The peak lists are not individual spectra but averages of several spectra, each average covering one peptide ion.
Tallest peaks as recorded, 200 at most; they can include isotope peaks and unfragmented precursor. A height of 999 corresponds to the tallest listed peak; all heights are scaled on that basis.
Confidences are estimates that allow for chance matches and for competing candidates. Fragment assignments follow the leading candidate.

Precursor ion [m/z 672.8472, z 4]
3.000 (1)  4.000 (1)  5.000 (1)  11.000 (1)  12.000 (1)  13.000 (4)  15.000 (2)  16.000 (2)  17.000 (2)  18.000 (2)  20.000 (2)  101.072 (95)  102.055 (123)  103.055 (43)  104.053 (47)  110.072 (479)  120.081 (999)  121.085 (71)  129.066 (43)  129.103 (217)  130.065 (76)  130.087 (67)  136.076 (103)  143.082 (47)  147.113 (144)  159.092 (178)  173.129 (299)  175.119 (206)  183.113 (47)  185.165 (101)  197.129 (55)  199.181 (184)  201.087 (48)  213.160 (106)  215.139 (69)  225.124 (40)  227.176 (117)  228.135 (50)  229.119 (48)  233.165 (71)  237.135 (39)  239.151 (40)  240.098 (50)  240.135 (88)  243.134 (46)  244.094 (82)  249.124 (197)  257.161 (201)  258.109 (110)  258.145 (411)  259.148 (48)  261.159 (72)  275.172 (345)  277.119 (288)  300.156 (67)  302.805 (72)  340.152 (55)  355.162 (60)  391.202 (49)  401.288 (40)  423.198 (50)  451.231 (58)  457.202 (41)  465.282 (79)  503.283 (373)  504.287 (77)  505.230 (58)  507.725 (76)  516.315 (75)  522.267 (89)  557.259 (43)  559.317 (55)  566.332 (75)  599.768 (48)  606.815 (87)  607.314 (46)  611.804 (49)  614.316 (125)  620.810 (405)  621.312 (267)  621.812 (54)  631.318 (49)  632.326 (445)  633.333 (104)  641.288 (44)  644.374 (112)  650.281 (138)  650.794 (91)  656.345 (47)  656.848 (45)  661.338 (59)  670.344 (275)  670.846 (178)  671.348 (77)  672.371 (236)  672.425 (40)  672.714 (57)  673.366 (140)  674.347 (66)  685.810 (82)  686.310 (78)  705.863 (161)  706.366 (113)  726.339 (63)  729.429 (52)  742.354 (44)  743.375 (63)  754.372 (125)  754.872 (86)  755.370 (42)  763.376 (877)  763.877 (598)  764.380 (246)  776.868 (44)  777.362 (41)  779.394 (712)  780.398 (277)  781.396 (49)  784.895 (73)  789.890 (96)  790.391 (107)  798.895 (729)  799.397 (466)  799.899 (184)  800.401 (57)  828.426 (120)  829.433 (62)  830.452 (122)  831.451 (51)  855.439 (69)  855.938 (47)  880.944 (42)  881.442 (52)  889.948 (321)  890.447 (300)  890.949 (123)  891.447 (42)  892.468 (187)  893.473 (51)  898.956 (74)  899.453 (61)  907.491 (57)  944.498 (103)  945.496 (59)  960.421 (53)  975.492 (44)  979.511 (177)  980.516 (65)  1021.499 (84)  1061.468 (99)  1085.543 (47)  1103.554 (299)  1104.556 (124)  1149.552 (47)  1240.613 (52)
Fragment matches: imm Q (101.072); imm E (102.055); imm H (110.072); imm F (120.081); imm F iso1 (121.085); y1-H2O (129.103); y1-NH3 (130.087); y1 (147.113); internal IT-H2O (197.129); a2 (199.181); internal IT (215.139); internal EL-H2O (225.124); b2 (227.176); internal LD (229.119); internal LF-CO (233.165); internal HV (237.135); internal EL (243.134); internal DQ (244.094); internal TF (249.124); y2-H2O (257.161); internal ADA (258.109); y2-NH3 (258.145); y2-NH3 iso1 (259.148); internal LF (261.159); y2 (275.172); internal FE (277.119); internal DAI (300.156); internal HVAD (423.198); b4 (465.282); y4 (503.283); y4 iso1 (504.287); internal FELD (505.230); b5 (566.332); b10-H2O^2+ (611.804); y5-H2O (614.316); b10^2+ (620.810); b10^2+ iso1 (621.312); b10^2+ iso2 (621.812); y11-NH3^2+ (631.318); y5 (632.326); y5 iso1 (633.333); b11-H2O^2+ (661.338); b11^2+ (670.344); b11^2+ iso1 (670.846); b11^2+ iso2 (671.348); b12^2+ (705.863); b12^2+ iso1 (706.366); b13-H2O^2+ (754.372); b13-H2O^2+ iso1 (754.872); b13-H2O^2+ iso2 (755.370); b13^2+ (763.376); b13^2+ iso1 (763.877); b13^2+ iso2 (764.380); y6 (779.394); y6 iso1 (780.398); y6 iso2 (781.396); y14-NH3^2+ (784.895); b14-H2O^2+ (789.890); b14-H2O^2+ iso1 (790.391); b14^2+ (798.895); b14^2+ iso1 (799.397); b14^2+ iso2 (799.899); b14^2+ iso3 (800.401); b7 (828.426); b7 iso1 (829.433); b15^2+ (855.439); b15^2+ iso1 (855.938); b16-H2O^2+ (889.948); b16-H2O^2+ iso1 (890.447); b16-H2O^2+ iso2 (890.949); b16-H2O^2+ iso3 (891.447); b16^2+ (898.956); b16^2+ iso1 (899.453); b8 (975.492); y8 (979.511); y8 iso1 (980.516); b9-H2O (1085.543); b9 (1103.554); b9 iso1 (1104.556); b10 (1240.613)
Proposed peptide: LITHTFDFQHVADAISLFELDQK
How sure: very high, 99%
Calculated monoisotopic mass: 2687.3595 Da

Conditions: The sample material stems from Escherichia coli. Peptides were fragmented with HCD.